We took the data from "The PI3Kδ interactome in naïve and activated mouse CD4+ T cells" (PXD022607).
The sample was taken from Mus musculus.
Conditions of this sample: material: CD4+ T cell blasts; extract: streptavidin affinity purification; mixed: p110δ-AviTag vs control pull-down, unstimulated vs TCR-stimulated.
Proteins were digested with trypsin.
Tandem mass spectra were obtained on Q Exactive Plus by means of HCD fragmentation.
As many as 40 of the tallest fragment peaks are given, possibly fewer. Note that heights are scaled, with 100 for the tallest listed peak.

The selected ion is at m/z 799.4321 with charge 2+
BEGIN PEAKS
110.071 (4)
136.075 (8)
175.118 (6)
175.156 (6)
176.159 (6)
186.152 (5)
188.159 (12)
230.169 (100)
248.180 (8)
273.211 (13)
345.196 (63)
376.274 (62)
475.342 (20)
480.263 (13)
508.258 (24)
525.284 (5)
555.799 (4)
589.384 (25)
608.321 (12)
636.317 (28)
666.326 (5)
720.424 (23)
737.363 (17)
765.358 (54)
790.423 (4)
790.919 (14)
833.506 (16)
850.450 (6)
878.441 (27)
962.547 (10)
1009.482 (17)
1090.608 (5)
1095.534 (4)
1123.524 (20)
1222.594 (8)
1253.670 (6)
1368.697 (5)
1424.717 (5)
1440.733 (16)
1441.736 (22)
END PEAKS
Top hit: [TMT6plex]-DYQELMNVK[TMT6plex]
Confidence: 99%
Close rivals: -
Chemical formula: C65[13C]8H118N14[15N]2O21S; Calculated mass: 1596.8587 Da; Error: -5.7 ppm; Explained intensity: 83%; Cleavages seen: 8 of 8; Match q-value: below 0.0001; From protein: Keratin, type II cytoskeletal 2 epidermal (KRT2, P35908); Location: 462-470; Precursor neutral mass: 1596.850 Da; Stretches of unproven order: none
Annotation: 230.169 whole tag, 345.196 b1, 376.274 y1, 765.358 b4, 636.317 b3, 878.441 b5, 589.384 y3, 508.258 b2, 720.424 y4, 475.342 y2, 1123.524 b7, 1009.482 b6, 737.363 a4, 833.506 y5, 790.919 precursor-17(2+), 480.263 a2, 608.321 a3, 962.547 y6, 136.075 Y immonium, 1222.594 b8, 850.450 a5, 1253.670 y8, 1090.608 y7, 790.423 precursor-18(2+), 1095.534 a7